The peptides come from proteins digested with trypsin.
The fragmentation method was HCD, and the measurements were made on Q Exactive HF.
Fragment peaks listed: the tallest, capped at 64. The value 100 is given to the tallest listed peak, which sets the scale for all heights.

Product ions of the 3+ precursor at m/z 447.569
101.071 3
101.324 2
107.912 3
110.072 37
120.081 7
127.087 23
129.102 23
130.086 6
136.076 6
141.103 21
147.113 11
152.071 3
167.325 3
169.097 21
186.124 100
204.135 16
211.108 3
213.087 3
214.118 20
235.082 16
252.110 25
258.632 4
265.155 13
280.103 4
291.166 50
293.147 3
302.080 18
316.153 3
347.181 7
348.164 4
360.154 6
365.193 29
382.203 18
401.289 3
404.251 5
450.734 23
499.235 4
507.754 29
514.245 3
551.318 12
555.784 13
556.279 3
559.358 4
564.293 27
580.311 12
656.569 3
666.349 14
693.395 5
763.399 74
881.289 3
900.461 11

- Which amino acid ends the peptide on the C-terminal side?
  That is lysine (K).

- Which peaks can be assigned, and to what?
  y1 147.113, y2 204.135, y3 291.166, y4 404.251, y5 551.318, y6 666.349, y7 763.399, y7^2 382.203, y8 900.461, y8^2 450.734, y9^2 507.754, y10^2 564.293, b2 214.118, y1-18 129.102, y1-17 130.086, y9-17^2 499.235, y10-17^2 555.784, a2 186.124, int. PD 213.087, int. NH 252.110, int. PDF 360.154, int. INH 365.193, immonium H 110.072, immonium F 120.081

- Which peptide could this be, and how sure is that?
  * NVINHPDFISGK - very high

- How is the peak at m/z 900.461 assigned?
  At m/z 900.461: y8, corresponding to the last 8 residues (HPDFISGK), charge 1+.

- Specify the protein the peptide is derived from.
  Pyruvate carboxylase (BSQ49_07335, A0A3Q8CDK1, Liquorilactobacillus hordei), residues 428 to 439.

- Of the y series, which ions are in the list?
  y1, y2, y3, y4, y5, y6, y7, y8, y9 and y10.